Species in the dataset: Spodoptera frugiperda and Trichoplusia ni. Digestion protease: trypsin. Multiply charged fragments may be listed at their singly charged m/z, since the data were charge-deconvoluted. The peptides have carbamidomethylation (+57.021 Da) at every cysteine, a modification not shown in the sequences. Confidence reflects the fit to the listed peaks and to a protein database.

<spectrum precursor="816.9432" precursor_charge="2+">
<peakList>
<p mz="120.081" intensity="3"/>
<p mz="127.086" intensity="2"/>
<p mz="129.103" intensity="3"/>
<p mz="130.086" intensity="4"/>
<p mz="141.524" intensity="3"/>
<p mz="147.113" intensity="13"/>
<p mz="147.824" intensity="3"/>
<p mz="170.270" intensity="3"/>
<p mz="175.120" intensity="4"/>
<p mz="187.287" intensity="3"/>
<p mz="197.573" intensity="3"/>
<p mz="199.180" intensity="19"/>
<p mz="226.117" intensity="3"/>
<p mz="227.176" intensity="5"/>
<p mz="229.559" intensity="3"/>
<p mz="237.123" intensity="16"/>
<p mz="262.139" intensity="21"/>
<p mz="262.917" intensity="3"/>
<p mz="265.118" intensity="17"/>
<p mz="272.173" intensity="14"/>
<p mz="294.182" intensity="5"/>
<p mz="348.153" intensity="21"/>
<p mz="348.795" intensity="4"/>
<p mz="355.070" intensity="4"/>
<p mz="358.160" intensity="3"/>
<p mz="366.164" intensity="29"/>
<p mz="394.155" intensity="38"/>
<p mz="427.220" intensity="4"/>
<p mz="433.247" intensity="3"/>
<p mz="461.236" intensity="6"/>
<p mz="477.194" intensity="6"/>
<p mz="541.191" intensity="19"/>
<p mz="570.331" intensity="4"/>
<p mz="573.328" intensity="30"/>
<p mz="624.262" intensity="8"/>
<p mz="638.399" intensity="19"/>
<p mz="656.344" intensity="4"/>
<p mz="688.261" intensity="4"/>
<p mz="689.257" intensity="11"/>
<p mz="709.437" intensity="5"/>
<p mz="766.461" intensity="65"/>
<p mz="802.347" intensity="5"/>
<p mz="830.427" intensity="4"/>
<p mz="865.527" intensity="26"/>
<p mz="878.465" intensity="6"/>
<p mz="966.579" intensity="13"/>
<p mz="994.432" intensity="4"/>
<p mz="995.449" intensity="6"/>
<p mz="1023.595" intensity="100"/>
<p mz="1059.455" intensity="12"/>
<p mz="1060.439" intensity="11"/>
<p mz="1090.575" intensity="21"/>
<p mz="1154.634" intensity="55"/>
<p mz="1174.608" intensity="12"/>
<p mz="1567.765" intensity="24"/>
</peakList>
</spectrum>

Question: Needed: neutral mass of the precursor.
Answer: Using (m/z − 1.00728) × 2, the mass is 1631.872 Da.

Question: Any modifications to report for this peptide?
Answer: No, nothing to report.

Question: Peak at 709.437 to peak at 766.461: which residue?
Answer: Observed difference: 57.024. Matching residue: glycine (G). Residue mass: 57.021.

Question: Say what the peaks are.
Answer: 175.12 is y1 | 272.17 is y2 | 638.40 is y6 | 709.44 is y7 | 766.46 is y8 | 865.53 is y9 | 966.58 is y10 | 1023.60 is y11 | 1154.63 is y12 | 265.12 is b2 | 366.16 is b3 | 348.15 is b3-H2O | 461.24 is b4-H2O | 237.12 is a2 | 226.12 is GAP internal

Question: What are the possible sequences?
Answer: {"TYTLMGTVGAPGLVPR": "99%"}

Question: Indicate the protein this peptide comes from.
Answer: Kinesin-like protein KIF20B isoform X1 (LOC118276358, A0A9R0EDD0, Spodoptera frugiperda), residues 151 to 166; it is shared, with other genes numbering 2.

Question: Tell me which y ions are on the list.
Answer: y1, y2, y6, y7, y8, y9, y10, y11 and y12.

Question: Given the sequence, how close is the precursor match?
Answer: Theory gives m/z 816.9425; the error is then +0.8 ppm.